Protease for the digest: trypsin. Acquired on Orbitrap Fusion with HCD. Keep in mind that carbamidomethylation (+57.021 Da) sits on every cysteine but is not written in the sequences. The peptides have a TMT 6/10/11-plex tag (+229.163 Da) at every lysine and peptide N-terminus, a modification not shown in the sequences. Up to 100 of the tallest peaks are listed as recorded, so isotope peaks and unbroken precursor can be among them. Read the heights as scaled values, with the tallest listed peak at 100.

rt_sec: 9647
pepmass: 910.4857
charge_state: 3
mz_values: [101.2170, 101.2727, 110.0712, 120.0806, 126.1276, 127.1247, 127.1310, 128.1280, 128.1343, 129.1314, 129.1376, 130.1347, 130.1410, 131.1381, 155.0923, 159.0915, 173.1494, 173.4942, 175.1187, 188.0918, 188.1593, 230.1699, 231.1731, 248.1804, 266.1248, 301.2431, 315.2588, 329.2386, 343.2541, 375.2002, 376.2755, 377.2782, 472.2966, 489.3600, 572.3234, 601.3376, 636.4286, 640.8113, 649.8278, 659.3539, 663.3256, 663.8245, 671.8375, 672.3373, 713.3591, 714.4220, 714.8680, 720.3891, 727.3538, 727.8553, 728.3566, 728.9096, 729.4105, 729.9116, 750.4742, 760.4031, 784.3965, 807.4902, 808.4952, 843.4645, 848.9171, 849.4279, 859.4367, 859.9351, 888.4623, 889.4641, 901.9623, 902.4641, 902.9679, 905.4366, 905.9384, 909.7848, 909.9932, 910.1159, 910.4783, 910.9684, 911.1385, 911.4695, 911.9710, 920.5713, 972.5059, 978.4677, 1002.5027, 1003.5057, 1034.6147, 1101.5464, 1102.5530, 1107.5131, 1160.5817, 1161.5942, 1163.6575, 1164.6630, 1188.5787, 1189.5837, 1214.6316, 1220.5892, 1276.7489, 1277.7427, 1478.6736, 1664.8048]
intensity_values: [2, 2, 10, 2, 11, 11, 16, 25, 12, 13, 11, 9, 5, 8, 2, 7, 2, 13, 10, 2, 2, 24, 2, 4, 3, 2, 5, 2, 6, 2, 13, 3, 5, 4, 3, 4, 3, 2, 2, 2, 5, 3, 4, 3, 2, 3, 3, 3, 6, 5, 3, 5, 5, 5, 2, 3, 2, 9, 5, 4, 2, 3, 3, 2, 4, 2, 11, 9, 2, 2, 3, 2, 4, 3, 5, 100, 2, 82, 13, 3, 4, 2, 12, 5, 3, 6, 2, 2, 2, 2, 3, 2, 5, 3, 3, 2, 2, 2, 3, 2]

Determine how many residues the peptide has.
19 residues in total.

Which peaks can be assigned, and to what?
y1 376.2755, y2 489.3600, y3 636.4286, y4 750.4742, y5 807.4902, y6 920.5713, y7 1034.6147, y8 1163.6575, y9 1276.7489, b1 329.2386, b3 572.3234, b4 659.3539, b5 760.4031, b6 888.4623, b7 1002.5027, b8 1188.5787, b9^2 663.3256, b10^2 727.3538, b13^2 905.4366, a1 301.2431, a8 1160.5817, precursor^3 910.4783, NFI internal 375.2002, immonium H 110.0712, immonium F 120.0806, immonium W 159.0915, cleaved tag 230.1699, reporter ion 126.1276, reporter ion 127.1247, reporter ion 127.1310, reporter ion 128.1280, reporter ion 128.1343, reporter ion 129.1314, reporter ion 129.1376, reporter ion 130.1347, reporter ion 130.1410, reporter ion 131.1381, cleaved tag 13C 231.1731, y1 13C 377.2782, b9^2 13C 663.8245, b10^2 13C 727.8553, b10^2 13C2 728.3566, y5 13C 808.4952, b6 13C 889.4641, b13^2 13C 905.9384, b7 13C 1003.5057, a8 13C 1161.5942, y8 13C 1164.6630, b8 13C 1189.5837, y9 13C 1277.7427

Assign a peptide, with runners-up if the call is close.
{"VNESTQNWHQLENIGNFIK": "99%"}

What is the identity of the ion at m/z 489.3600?
m/z 489.3600 is identified as y2, representing the last 2 residues (IK), charge 1+.

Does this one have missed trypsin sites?
Count: 0.